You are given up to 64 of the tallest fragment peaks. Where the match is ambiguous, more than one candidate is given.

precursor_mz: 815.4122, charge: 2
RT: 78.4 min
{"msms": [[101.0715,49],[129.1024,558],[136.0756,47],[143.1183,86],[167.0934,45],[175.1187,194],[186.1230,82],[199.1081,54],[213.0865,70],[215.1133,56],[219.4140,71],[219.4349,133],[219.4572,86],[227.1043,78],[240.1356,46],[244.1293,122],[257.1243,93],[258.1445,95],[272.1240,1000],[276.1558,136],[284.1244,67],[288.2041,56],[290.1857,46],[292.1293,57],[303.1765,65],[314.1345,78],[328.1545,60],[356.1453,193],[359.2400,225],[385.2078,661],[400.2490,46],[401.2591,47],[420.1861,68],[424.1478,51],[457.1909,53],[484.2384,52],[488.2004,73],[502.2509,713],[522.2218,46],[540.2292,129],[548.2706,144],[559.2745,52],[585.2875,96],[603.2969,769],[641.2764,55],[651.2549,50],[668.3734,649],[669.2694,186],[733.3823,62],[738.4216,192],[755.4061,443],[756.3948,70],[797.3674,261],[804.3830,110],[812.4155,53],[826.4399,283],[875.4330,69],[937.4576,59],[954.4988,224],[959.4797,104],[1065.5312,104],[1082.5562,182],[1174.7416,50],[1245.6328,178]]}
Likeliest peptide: [+57.0215]-VDLYQQASPPDALR (confidence 50%); alternatively VD[+57.0215]LYQQASPPDALR (confidence 20%)
Too few site-determining ions to place the modification firmly.
Measured neutral mass: 1628.810 Da
Fragment matches under the best match: 175.1187 [y1], 288.2041 [y2], 359.2400 [y3], 668.3734 [y6], 755.4061 [y7], 826.4399 [y8], 954.4988 [y9], 1082.5562 [y10], 1245.6328 [y11], 272.1240 [b2], 385.2078 [b3], 548.2706 [b4], 804.3830 [b6], 875.4330 [b7], 1065.5312 [y10-NH3], 129.1024 [a1], 244.1293 [a2], 213.0865 [internal-PD], 257.1243 [internal-QQ], 284.1244 [internal-PDA], 292.1293 [internal-YQ], 420.1861 [internal-YQQ], 101.0715 [immonium Q], 136.0756 [immonium Y]

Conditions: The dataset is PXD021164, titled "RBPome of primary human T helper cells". The sample is from Homo sapiens. Recorded for this sample: material: CD4+ T helper cells (TH0 culture); treatment: UV crosslinking; extract: oligo-dT RNA interactome capture eluate, RNase treated. Digest: trypsin. Note that the data were acquired on Q Exactive HF with HCD fragmentation.